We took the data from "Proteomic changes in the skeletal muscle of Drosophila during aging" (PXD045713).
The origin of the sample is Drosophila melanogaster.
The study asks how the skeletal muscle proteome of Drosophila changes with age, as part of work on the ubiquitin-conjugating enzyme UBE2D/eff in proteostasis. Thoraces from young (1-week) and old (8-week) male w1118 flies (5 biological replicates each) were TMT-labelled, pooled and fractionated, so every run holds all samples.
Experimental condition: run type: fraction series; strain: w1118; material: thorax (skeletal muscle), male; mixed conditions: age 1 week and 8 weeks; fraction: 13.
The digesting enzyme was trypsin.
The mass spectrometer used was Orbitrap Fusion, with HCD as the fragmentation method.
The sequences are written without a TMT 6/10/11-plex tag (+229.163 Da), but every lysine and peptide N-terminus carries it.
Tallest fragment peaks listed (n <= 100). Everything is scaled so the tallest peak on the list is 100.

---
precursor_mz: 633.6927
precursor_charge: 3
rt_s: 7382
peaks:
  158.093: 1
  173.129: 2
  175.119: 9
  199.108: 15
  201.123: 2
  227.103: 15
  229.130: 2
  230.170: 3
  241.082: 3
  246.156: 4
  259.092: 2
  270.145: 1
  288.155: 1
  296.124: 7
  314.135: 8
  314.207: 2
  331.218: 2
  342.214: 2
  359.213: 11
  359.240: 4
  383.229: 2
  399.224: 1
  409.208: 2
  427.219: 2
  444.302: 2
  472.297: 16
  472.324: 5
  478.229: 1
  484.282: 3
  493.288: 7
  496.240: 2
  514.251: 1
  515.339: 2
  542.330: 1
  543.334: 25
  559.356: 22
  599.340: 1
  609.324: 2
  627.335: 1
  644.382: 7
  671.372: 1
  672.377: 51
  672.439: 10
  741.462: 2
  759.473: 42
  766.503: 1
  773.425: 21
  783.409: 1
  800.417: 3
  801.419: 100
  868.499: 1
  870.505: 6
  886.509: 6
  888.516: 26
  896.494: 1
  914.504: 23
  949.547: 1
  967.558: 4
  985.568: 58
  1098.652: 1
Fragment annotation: 175.119 y1 +R, 246.156 y2 +A, 359.240 y3 +L, 472.324 y4 +L, 559.356 y5 +S, 672.439 y6 +L, 759.473 y7 +S, 888.516 y8 +E, 985.568 y9 +P, 493.288 y9 2+, 1098.652 y10 +L, 359.213 b1 +E, 472.297 b2 +L, 543.334 b3 +A, 672.377 b4 +E, 801.419 b5 +E, 914.504 b6 +L, 158.093 y1-NH3, 229.130 y2-NH3, 342.214 y3-NH3, 542.330 y5-NH3, 741.462 y7-H2O, 870.505 y8-H2O, 967.558 y9-H2O, 484.282 y9-H2O 2+, 783.409 b5-H2O, 896.494 b6-H2O, 331.218 a1, 444.302 a2, 515.339 a3, 644.382 a4, 773.425 a5, 886.509 a6, 173.129 int(SL-CO), 199.108 int(PE-CO), 201.123 int(SL), 227.103 int(PE), 241.082 int(EE-H2O), 259.092 int(EE), 270.145 int(SLS-H2O), 288.155 int(SLS), 296.124 int(PES-H2O), 314.135 int(PES), 314.207 int(LSL), 427.219 int(LPES), 514.251 int(PESLS), 627.335 int(PESLSL), 230.170 tag ion
Peptide matches:
1) ELAEELPESLSLLAR - very high, 99%
Modified residues: only the fixed ones; Elemental formula: C81[13C]4H144N19[15N]O28; Error: -0.0 ppm; Intensity explained: 97%; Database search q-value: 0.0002; Order taken from the database: none